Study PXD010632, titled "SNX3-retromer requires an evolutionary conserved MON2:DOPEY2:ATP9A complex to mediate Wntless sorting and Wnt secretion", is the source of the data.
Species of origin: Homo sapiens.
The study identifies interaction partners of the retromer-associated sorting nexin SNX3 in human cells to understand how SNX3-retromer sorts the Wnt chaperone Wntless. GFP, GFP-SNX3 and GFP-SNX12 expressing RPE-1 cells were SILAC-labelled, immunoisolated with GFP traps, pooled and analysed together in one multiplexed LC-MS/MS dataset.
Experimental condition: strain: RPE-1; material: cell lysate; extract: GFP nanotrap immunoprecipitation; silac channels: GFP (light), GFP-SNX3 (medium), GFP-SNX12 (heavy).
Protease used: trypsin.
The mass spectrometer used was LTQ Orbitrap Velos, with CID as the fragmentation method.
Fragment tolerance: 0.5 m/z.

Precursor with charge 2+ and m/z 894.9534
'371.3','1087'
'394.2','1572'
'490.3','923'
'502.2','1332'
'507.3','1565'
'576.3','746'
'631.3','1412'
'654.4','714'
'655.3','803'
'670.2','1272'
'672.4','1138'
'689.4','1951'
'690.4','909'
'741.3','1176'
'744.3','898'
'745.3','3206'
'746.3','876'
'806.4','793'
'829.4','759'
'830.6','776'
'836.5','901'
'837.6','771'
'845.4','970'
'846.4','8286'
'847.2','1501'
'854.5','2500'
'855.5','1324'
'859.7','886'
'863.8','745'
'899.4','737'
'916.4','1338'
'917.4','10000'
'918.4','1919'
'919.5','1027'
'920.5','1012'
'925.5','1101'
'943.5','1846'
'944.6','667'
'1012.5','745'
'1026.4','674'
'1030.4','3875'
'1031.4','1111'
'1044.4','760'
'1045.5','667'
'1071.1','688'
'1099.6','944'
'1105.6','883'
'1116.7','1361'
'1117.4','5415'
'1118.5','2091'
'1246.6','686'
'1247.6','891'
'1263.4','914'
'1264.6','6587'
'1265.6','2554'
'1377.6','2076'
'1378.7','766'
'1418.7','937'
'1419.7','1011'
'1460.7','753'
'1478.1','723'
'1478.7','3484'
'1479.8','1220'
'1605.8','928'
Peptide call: NPVTIFSLATNEMWR(+10) [confident, 99%]
PTMs: a heavy SILAC label on R15; Formula: C74[13C]6H123N17[15N]4O23S; Monoisotopic mass: 1787.8904 Da; Precursor mass error: +1.0 ppm; Explained intensity: 77%; Bond coverage: 11 of 14; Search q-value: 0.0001; Source protein: Single-stranded DNA-binding protein, mitochondrial (SSBP1, Q04837); Location: 52-66; Organism: Homo sapiens; Measured neutral mass: 1787.892 Da; Order not fixed by the main ion series: N1-V3, W14-R15
Peak identities:
394.2 → b4-H2O
502.2 → y3
507.3 → b5-H2O
631.3 → y4
654.4 → b6-H2O
655.3 → b6-NH3
672.4 → b6
689.4 → y11(2+)
741.3 → b7-H2O
745.3 → y5
746.3 → y5 isotope
846.4 → y6
847.2 → y6 isotope
854.5 → b8-H2O
855.5 → b8-H2O isotope
899.4 → y7-H2O
917.4 → y7
918.4 → y7 isotope
925.5 → b9-H2O
943.5 → b9
944.6 → b9 isotope
1012.5 → y8-H2O
1030.4 → y8
1031.4 → y8 isotope
1044.4 → b10
1117.4 → y9
1118.5 → y9 isotope
1246.6 → y10-H2O
1247.6 → y10-NH3
1264.6 → y10
1265.6 → y10 isotope
1377.6 → y11
1378.7 → y11 isotope
1418.7 → b13
1419.7 → b13 isotope
1460.7 → y12-H2O
1478.7 → y12
1479.8 → y12 isotope